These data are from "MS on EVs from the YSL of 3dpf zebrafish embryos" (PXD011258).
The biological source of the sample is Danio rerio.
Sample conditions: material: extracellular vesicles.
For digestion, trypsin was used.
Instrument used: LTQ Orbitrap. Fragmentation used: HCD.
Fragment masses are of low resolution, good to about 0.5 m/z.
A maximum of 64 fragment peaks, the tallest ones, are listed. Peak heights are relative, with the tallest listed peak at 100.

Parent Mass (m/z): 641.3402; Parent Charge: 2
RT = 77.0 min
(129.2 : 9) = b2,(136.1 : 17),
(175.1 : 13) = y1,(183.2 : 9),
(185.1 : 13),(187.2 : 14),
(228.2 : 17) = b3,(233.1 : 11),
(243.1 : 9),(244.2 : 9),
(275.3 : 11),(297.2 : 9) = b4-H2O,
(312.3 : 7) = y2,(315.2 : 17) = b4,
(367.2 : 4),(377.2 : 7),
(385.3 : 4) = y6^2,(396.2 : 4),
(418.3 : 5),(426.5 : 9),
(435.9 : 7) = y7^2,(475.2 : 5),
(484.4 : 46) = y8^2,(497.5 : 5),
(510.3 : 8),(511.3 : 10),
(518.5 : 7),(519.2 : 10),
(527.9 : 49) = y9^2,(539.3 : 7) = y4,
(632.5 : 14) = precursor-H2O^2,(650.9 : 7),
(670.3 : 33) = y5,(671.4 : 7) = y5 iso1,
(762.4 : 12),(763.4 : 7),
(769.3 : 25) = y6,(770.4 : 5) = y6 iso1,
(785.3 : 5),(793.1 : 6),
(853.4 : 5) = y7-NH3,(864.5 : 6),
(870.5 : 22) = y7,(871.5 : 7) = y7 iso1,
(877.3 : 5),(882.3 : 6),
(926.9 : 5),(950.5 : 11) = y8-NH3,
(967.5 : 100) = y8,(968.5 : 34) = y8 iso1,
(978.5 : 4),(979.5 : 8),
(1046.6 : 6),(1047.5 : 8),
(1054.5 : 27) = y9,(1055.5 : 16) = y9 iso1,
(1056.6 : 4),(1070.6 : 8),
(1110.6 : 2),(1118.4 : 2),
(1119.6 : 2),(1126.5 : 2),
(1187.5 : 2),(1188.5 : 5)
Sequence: AGVSPTVMNLHR
How sure: 99%
Chemical formula: C54H92N18O16S
Theoretical neutral mass: 1280.6659 Da
Share of listed intensity explained: 64%
Backbone bonds with an ion: 9 of 11
Neutral mass: 1280.666 Da
Specificity: one end was not made by the enzyme